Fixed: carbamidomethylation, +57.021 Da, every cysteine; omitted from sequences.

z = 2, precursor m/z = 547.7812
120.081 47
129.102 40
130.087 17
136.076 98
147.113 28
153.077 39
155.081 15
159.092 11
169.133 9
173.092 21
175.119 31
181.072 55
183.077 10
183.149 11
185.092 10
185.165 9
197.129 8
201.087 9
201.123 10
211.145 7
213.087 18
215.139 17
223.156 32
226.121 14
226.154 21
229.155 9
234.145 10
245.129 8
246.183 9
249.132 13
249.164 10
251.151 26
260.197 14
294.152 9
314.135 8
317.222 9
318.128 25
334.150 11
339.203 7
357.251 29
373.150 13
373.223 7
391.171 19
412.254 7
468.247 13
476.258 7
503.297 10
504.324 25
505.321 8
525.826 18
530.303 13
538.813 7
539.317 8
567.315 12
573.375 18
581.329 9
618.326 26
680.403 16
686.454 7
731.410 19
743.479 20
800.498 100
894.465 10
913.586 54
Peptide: EAYLDWAVK (prob. 99%)
Mods: none; Mass error: +3.1 ppm; Bond coverage: 7 of 8; Observed mass: 1093.548 Da; Stretches of unproven order: E1-A2
What each peak is:
mz,ion
147.113,y1 +K
246.183,y2 +V
317.222,y3 +A
503.297,y4 +W
618.326,y5 +D
731.410,y6 +L
894.465,y7 +Y
201.087,b2 +EA
129.102,y1-H2O
130.087,y1-NH3
229.155,y2-NH3
183.077,b2-H2O
173.092,a2
373.150,DWA internal
136.076,imm. Y
159.092,imm. W

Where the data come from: The material is from Sporothrix sp. Enzymatic digestion was performed using trypsin. MS instrument: Orbitrap Exploris 480 | fragmentation: HCD.